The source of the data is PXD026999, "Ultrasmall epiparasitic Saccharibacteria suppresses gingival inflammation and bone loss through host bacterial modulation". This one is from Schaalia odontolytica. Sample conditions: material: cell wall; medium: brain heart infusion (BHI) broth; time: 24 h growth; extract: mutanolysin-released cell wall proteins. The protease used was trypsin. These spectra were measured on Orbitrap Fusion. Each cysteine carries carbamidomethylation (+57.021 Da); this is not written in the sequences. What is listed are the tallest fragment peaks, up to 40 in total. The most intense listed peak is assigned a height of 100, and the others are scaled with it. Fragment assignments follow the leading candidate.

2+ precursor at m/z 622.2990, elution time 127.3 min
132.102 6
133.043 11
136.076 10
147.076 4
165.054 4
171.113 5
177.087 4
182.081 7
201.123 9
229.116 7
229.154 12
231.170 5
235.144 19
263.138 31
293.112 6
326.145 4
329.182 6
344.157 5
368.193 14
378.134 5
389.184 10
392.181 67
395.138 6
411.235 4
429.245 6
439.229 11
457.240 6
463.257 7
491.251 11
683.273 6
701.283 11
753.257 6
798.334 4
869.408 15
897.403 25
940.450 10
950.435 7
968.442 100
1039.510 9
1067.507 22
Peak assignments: y2 +AS (177.087), b7 (701.283), b8 +P (798.334), b9 +V (897.403), b10 +A (968.442), b11 +V (1067.507), y4-H2O (329.182), y11-H2O (1039.510), b7-H2O (683.273), b10-H2O (950.435), a9 (869.408), a10 (940.450)
Proposed sequence: EGGDRGEPVAVAS
Confidence: probable
Molecular formula: C50H82N16O21 | Theoretical neutral mass: 1242.5840 Da | Precursor mass error: -0.5 ppm | Matched intensity: 43% | Precursor neutral mass: 1242.583 Da | Peptide ends: one end was not made by the enzyme